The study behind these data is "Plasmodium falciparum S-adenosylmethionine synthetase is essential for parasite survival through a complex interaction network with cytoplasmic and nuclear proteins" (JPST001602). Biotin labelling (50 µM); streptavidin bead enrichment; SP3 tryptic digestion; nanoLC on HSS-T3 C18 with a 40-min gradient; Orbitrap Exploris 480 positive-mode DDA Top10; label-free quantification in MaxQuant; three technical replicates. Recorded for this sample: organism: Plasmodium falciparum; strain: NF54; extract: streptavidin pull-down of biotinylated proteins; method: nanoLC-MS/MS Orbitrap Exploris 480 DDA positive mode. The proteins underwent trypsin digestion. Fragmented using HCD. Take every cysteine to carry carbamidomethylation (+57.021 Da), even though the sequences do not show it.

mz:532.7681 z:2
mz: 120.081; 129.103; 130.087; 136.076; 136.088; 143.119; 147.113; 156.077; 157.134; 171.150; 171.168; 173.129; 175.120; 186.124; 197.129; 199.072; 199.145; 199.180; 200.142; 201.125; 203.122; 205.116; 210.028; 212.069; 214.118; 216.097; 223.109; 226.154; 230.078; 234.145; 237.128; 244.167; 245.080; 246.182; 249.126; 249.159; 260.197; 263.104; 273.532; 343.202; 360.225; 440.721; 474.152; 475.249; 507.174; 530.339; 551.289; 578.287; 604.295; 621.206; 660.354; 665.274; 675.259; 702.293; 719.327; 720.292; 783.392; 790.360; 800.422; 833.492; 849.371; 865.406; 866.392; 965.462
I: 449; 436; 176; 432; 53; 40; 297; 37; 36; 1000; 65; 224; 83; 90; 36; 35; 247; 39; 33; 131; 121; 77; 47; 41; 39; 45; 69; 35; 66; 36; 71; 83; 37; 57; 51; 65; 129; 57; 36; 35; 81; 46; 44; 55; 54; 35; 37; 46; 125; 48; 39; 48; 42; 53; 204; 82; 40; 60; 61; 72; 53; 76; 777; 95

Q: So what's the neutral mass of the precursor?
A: 1063.522 Da, obtained as 2 × (m/z − 1.00728).

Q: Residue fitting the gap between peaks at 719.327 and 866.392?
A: The step is 147.065; phenylalanine (F) has residue mass 147.068 and matches it.

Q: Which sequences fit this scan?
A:
#1 VVFDEDNVK (confident, 99%)

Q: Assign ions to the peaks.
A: y1 +K (147.113), y2 +V (246.182), y3 +N (360.225), y4 +D (475.249), y5 +E (604.295), y6 +D (719.327), y7 +F (866.392), y8 +V (965.462), b2 +VV (199.145), y1-H2O (129.103), y1-NH3 (130.087), y3-NH3 (343.202), y6-NH3 (702.293), y7-NH3 (849.371), a2 (171.150), internal NV-CO (186.124), internal NV (214.118), internal DN (230.078), internal FD (263.104), internal DEDN (474.152), internal FDED (507.174), F immonium (120.081)

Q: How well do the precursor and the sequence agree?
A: The calculated m/z comes out at 532.7666, for an error of +2.9 ppm.